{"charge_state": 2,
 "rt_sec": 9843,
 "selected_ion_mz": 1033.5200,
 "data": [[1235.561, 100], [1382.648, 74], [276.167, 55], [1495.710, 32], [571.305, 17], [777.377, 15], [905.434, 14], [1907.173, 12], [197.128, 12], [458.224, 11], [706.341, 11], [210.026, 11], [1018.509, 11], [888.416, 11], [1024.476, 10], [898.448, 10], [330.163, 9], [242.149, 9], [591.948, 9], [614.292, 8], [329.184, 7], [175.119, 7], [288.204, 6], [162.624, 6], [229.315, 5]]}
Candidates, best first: {"AGLSELLFGC[+57.0215]IQASDIDTR": "almost certain, 99%"}
Modifications: carbamidomethylation on C10; Monoisotopic mass: 2065.0150 Da; Error: +5.1 ppm; Explained intensity: 79%; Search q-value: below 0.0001; Source protein: Actin-related protein 2 (arx-2, P53489); Location: 276-294; Taxon: Caenorhabditis elegans
Peak assignments:
* 1235.561 = y11
* 1382.648 = y12
* 276.167 = y2
* 1495.710 = y13
* 571.305 = b6
* 777.377 = y7
* 905.434 = y8
* 458.224 = b5
* 706.341 = y6
* 1018.509 = y9
* 888.416 = y8-NH3
* 242.149 = b3
* 329.184 = b4
* 175.119 = y1

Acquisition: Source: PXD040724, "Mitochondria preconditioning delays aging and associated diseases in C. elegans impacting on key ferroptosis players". Species: Caenorhabditis elegans. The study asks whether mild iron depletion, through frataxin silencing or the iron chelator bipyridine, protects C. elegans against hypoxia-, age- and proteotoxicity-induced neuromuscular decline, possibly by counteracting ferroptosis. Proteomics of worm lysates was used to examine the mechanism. The sample: material: whole worms; extract: tryptic digest of worm lysate. The protease here was trypsin. Spectrometer: Q Exactive.